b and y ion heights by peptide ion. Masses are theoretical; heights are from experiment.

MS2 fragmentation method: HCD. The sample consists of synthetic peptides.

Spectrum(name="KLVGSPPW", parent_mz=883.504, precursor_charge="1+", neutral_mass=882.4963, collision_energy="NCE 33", mz=[205.097, 242.186, 302.150, 341.255, 398.276, 399.203, 485.308, 486.235, 543.256, 582.361, 642.325, 679.414, 755.409], I=[3, 1, 33, 2, 1, 100, 9, 2, 1, 3, 1, 1, 1], label=["y1", "b2", "y2", "b3", "b4", "y3", "b5", "y4", "y5", "b6", "y6", "b7", "y7"])

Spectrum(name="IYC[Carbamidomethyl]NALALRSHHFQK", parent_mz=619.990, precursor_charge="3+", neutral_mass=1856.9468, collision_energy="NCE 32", mz=[147.113, 275.171, 277.155, 422.240, 559.299, 618.852, 711.392, 718.864, 783.390, 791.407, 792.399, 872.939, 1123.612], I=[15, 7, 11, 11, 10, 7, 26, 9, 10, 100, 23, 66, 3], label=["y1", "y2", "b2", "y3", "y4", "y10++", "y12++", "b12++", "y6", "y13++", "b13++", "y14++", "y9"])

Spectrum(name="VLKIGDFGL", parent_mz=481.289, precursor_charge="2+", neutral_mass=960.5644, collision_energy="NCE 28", mz=[132.102, 189.123, 213.160, 313.697, 336.192, 341.255, 387.231, 415.742, 431.755, 451.219, 454.339, 508.240, 511.360, 621.324, 626.387, 749.419, 773.456, 830.477, 862.503], I=[21, 22, 17, 1, 5, 3, 1, 1, 1, 1, 5, 2, 2, 10, 6, 100, 7, 13, 39], label=["y1", "y2", "b2", "b6++", "y3", "b3", "b7++", "b8++", "y8++", "y4", "b4", "y5", "b5", "y6", "b6", "y7", "b7", "b8", "y8"])

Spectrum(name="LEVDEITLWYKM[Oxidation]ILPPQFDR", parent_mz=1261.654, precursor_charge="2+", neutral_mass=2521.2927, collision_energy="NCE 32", mz=[175.119, 243.134, 290.146, 342.202, 437.214, 457.229, 565.273, 586.272, 662.326, 699.356, 712.374, 759.378, 800.404, 805.413, 861.955, 872.462, 912.479, 913.488, 969.021, 985.547, 1033.543, 1099.567, 1132.582, 1140.590, 1260.677, 1390.725, 1423.740, 1609.820, 1650.845, 1722.904, 1763.929, 1823.951], I=[12, 6, 1, 2, 3, 5, 1, 11, 8, 6, 1, 100, 8, 2, 1, 16, 2, 7, 2, 7, 2, 4, 7, 1, 6, 1, 6, 4, 1, 1, 3, 1], label=["y1", "b2", "y2", "b3", "y3", "b4", "y4", "b5", "y5", "b6", "y11++", "y6", "b7", "y12++", "y13++", "y7", "y14++", "b8", "y15++", "y8", "y16++", "b9", "y9", "y18++", "y10", "b11", "y11", "y12", "b13", "y13", "b14", "y14"])

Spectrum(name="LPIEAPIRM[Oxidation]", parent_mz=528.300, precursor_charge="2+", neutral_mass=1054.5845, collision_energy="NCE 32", mz=[166.053, 211.144, 266.649, 302.168, 322.154, 324.228, 423.231, 435.238, 445.777, 453.271, 471.758, 524.308, 532.291, 603.328, 621.361, 732.371, 845.455, 942.508], I=[6, 73, 2, 1, 3, 5, 2, 2, 1, 11, 87, 4, 50, 49, 1, 100, 44, 10], label=["y1", "b2", "y4++", "y5++", "y2", "b3", "y7++", "y3", "b8++", "b4", "y8++", "b5", "y4", "y5", "b6", "y6", "y7", "y8"])

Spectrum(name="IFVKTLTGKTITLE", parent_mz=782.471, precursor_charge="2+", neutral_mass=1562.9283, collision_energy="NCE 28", mz=[148.060, 261.160, 360.228, 362.192, 475.276, 488.323, 494.813, 545.337, 576.324, 589.371, 601.879, 602.861, 652.395, 652.403, 702.455, 704.419, 708.945, 725.929, 761.440, 803.503, 860.524, 862.488, 975.572, 988.619, 1076.620, 1089.667, 1202.751, 1204.715, 1303.783, 1303.798], I=[13, 100, 33, 22, 5, 12, 3, 11, 5, 27, 18, 45, 72, 72, 26, 4, 43, 14, 28, 25, 5, 36, 23, 12, 52, 10, 20, 20, 18, 18], label=["y1", "b2", "b3", "y3", "y4", "b4", "b9++", "b10++", "y5", "b5", "b11++", "y11++", "y12++", "b12++", "b6", "y6", "b13++", "y13++", "y7", "b7", "b8", "y8", "y9", "b9", "y10", "b10", "b11", "y11", "y12", "b12"])

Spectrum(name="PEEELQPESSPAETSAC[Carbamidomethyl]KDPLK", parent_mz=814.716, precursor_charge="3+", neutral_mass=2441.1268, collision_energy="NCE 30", mz=[147.113, 227.103, 356.145, 357.250, 472.277, 485.188, 510.263, 598.272, 658.829, 702.345, 726.330, 745.861, 760.402, 810.383, 831.439, 858.909, 918.471, 922.938, 979.480, 1019.519, 1043.449, 1044.002, 1108.523, 1148.562, 1316.651, 1716.811], I=[8, 31, 26, 39, 6, 29, 3, 21, 20, 5, 47, 9, 5, 6, 9, 100, 11, 7, 5, 14, 4, 10, 8, 7, 22, 4], label=["y1", "b2", "b3", "y3", "y4", "b4", "y9++", "b5", "y12++", "y13++", "b6", "y14++", "y6", "y15++", "y7", "y16++", "y8", "y17++", "y18++", "y9", "b19++", "y19++", "y20++", "y10", "y12", "y16"])